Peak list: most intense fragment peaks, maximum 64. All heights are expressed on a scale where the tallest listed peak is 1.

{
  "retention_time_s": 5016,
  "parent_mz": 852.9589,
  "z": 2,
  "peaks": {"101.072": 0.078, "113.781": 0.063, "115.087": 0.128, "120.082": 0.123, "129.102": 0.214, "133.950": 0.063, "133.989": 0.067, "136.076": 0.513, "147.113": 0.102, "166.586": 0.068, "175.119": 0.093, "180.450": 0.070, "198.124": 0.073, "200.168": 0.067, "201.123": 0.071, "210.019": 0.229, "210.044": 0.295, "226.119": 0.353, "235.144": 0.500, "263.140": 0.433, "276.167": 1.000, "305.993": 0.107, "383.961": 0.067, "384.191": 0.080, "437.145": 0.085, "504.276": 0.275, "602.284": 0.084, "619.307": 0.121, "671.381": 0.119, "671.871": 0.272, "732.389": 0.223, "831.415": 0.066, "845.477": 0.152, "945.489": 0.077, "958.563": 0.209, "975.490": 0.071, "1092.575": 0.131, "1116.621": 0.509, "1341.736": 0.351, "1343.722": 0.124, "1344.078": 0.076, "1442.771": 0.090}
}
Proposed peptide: YVTPQGTLLIDIDTR (confidence 99%)
Mods: none
Monoisotopic mass: 1703.9094 Da
Precursor error: -3.6 ppm
Intensity explained: 67%
Protein: Calycin-like domain-containing protein (CD630_35610, Q181G2)
Residues: 84-98
Taxon: Clostridioides difficile
Precursor neutral mass: 1703.903 Da
Residues whose order the peaks leave open: Y1-V2, P4-Q5, G6-T7, I12-D13
Peak annotations:
Q immonium: 101.072
Y immonium: 136.076
y1: 175.119
int PQ-CO: 198.124
int VT: 201.123
int PQ: 226.119
a2: 235.144
b2: 263.140
y2: 276.167
int TPQG: 384.191
y4: 504.276
y5-NH3: 602.284
y5: 619.307
y12++: 671.381
y6: 732.389
y7: 845.477
y8: 958.563
y10: 1116.621
y12: 1341.736
y13: 1442.771

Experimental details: The sample was prepared from Clostridioides difficile 630. Conditions of this sample: strain: 630; material: spores; extract: total spore proteins, urea 8 M. Enzymatic digestion was performed using trypsin. MS instrument: Q Exactive HF | fragmentation: HCD.